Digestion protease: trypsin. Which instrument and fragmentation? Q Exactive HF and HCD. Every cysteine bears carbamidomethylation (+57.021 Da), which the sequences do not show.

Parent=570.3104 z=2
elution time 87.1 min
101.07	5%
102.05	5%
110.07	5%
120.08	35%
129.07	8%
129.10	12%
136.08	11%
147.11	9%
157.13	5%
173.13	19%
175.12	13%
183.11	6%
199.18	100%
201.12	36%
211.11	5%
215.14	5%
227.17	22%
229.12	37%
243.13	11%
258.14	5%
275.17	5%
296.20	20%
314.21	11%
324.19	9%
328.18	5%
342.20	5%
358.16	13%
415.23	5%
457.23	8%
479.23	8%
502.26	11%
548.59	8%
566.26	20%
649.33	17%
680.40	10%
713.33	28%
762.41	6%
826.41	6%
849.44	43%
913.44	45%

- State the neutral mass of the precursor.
  Evaluating 2 × (m/z − 1.00728) gives 1138.606 Da.

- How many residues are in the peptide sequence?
  The peptide has 10 residues.

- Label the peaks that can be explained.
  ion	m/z
y1 +K	147.11
y2 +Q	275.17
y4 +GM[Oxidation]	479.23
y5 +S	566.26
y6 +F	713.33
y7 +L	826.41
y8 +S	913.44
y8²⁺	457.23
b2 +LI	227.17
b3 +S	314.21
y1-H2O	129.10
y2-NH3	258.14
y4-CH4SO	415.23
y5-CH4SO	502.26
y6-CH4SO	649.33
y7-CH4SO	762.41
y8-CH4SO	849.44
b3-H2O	296.20
a2	199.18
internal IS-CO	173.13
internal IS-H2O	183.11
internal IS	201.12
imm. Q	101.07
imm. F	120.08

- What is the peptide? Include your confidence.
  LISLFSGM[Oxidation]QK (high)